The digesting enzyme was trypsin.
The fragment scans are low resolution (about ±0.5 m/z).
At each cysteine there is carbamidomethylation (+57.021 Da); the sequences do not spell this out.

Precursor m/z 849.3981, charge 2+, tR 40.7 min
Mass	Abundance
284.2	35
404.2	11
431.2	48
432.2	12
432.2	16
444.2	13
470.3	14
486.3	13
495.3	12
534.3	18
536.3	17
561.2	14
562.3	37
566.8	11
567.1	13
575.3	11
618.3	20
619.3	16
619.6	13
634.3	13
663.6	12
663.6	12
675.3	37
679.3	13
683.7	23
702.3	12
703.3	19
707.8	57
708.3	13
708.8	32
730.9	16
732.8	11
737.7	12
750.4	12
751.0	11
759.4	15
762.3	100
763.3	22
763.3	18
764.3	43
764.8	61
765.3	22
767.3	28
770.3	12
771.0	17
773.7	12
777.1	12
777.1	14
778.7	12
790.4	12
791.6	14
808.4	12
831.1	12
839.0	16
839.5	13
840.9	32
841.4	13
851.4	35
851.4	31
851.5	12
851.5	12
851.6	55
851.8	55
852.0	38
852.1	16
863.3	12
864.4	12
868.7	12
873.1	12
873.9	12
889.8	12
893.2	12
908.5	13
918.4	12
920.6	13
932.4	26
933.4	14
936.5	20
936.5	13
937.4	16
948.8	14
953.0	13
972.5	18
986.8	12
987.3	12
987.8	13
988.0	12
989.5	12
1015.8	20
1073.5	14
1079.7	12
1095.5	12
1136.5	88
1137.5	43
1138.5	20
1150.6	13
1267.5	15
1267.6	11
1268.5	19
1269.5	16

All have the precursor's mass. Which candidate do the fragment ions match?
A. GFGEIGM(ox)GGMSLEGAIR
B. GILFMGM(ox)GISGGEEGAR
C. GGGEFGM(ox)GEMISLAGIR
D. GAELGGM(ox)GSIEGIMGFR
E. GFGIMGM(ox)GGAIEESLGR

B, peptide GILFMGM(ox)GISGGEEGAR. Matched b and y ion counts: 7 for A, 17 for B, 5 for C, 1 for D and 5 for E.

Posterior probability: 0.99
Annotation:
mz,ion
432.2,y4
561.2,y5 +E
618.3,y6 +G
675.3,y7 +G
762.3,y8 +S
932.4,y10 +GI
1136.5,y12 +GM(ox)
1267.5,y13 +M
634.3,y13++
707.8,y14++ +F
764.8,y15++ +L
284.2,b3 +GIL
431.2,b4 +F
562.3,b5 +M
619.3,b6 +G
936.5,b9 +M(ox)GI
918.4,b9-H2O
534.3,a5
763.3,y8 13C
933.4,y10 13C